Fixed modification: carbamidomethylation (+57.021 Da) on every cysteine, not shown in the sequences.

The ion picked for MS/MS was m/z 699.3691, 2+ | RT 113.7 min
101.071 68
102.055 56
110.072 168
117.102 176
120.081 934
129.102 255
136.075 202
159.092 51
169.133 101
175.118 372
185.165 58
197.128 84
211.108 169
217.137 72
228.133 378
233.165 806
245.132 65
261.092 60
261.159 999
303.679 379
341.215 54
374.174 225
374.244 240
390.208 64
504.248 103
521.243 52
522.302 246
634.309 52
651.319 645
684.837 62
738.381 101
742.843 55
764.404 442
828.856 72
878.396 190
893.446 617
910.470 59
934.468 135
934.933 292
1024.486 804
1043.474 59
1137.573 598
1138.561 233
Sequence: LFLMEIFNTNR 99%
Modifications: none
Formula: C64H100N16O17S
Bond coverage: 8 of 10
Protein match: Malolactic enzyme (IGS65_008360, A0AAX1K1Q5)
Residues: 61-71
Taxon: Streptococcus mutans
Stretches of unproven order: L1-F2, T9-N10
Peak labels: 102.06 Imm-E; 120.08 Imm-F; 175.12 y1; 217.14 LM-CO internal; 233.17 a2; 245.13 LM internal; 261.09 ME internal; 261.16 b2; 374.17 LME internal; 374.24 b3; 390.21 y3; 504.25 y4; 521.24 FLME internal; 634.31 y10-NH3 2+; 651.32 y5; 764.40 y6; 893.45 y7; 1024.49 y8; 1137.57 y9

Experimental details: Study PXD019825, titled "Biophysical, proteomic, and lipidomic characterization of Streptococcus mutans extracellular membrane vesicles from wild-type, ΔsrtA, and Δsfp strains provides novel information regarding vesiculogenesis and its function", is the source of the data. The sample was sourced from Streptococcus mutans serotype C. Conditions of this sample: material: cytoplasmic membrane; medium: Terleckyj defined medium; genotype: wild type. Proteins were proteolysed with trypsin. Note that the instrument was Q Exactive HF.